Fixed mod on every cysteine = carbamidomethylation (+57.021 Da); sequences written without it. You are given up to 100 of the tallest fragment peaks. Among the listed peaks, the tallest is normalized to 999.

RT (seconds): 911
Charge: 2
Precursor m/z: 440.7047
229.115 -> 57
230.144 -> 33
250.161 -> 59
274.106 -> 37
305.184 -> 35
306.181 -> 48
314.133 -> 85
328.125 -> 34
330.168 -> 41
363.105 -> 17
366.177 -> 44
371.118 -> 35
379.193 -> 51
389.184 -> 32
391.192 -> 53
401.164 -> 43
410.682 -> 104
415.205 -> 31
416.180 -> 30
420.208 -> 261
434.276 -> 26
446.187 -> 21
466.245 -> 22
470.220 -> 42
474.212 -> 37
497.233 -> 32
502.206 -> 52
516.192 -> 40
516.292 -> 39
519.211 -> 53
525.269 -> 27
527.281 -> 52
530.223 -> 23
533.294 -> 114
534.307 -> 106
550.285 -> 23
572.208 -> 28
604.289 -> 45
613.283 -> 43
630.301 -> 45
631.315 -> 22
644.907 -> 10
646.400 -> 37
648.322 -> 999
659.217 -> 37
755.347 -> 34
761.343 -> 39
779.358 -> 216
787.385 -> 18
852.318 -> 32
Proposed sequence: TMDIDGTK
Probability: 0.90
Modified residues: none; Precursor error: -6.7 ppm; Intensity explained: 52%; Organism: Flavobacterium johnsoniae; Observed mass: 879.395 Da
Explained peaks: internal DGT = 274.106; y3 = 305.184; internal DIDG = 401.164; y4 = 420.208; y5 = 533.294; y6-H2O = 630.301; y6 = 648.322; y7-H2O = 761.343; y7 = 779.358

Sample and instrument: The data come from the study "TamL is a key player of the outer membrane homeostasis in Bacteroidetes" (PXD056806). Source organism: Flavobacterium johnsoniae. Experimental condition: medium: CYE medium. The protease used was trypsin. Mass spectrometer used: timsTOF Pro.